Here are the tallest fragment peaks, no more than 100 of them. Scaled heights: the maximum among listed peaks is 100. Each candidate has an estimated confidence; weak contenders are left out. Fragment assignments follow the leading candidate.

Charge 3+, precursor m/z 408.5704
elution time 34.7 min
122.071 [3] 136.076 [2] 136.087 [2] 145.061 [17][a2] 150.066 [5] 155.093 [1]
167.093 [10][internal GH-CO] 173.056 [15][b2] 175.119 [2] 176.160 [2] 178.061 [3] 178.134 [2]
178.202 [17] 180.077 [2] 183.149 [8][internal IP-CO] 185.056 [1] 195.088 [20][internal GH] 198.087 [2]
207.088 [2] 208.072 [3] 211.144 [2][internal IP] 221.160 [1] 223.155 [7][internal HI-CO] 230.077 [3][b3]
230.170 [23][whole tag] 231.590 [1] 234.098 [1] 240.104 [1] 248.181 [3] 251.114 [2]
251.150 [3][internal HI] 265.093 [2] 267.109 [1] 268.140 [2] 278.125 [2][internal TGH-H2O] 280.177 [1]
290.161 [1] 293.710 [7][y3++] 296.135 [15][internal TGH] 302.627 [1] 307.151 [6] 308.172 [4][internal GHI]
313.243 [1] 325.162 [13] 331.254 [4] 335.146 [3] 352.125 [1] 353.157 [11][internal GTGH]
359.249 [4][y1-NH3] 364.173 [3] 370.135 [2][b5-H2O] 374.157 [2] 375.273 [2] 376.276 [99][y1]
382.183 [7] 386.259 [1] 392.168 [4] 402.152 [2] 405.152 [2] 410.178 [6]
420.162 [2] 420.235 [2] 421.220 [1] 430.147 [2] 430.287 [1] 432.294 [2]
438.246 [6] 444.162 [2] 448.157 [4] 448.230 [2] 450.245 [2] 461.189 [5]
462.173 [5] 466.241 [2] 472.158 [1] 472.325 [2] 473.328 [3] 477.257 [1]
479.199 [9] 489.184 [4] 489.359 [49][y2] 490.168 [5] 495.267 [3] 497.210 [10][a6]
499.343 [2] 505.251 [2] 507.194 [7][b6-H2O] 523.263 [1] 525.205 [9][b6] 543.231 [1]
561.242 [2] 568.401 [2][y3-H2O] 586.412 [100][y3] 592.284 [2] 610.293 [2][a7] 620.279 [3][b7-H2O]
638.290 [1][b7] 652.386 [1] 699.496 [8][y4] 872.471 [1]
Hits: {"DGGTGHIPLK(tmt)": "99%"}
Precursor error: +1.7 ppm
Explained intensity: 69%
Backbone bonds with an ion: 6 of 9
Protein: SPRY domain-containing protein 7 (Spryd7, Q3TFQ1)
Location: 14-23

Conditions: In terms of species, the sample is from Mus musculus. Sample details: run type: fraction series; material: liver; genotype: Hlcs floxed; time: 24 h fasted; tmt mix: eGFP-injected control and iCre-injected Hlcs liver knockout; fraction: 20. Enzymatic digestion was performed using trypsin. Instrument used: Orbitrap Fusion Lumos. Fragmentation used: HCD.